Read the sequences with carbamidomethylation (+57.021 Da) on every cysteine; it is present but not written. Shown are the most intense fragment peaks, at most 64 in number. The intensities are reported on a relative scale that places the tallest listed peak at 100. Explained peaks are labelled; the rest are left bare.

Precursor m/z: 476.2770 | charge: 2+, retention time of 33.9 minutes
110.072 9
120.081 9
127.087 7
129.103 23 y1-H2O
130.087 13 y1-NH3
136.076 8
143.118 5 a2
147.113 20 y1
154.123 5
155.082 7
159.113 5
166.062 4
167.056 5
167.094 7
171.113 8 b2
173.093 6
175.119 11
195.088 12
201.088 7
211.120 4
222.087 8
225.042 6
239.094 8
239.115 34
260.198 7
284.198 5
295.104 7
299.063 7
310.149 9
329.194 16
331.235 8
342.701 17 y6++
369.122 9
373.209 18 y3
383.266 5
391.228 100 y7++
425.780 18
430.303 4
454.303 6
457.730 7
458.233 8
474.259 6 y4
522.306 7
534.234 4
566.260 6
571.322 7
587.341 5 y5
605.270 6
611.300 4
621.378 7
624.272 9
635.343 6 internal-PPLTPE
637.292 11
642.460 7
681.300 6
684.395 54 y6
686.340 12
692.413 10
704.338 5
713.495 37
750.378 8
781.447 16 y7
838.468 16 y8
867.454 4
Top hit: LGPPLTPEK
Est. probability: 99%
Could also be: -
Molecular formula: C44H74N10O13 | Theoretical neutral mass: 950.5437 Da | Protein match: Zinc finger and BTB domain-containing protein 46 (ZBTB46, Q86UZ6) | Order taken from the database: P7-E8

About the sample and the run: Biological source: Homo sapiens. The experiment used HCD for fragmentation.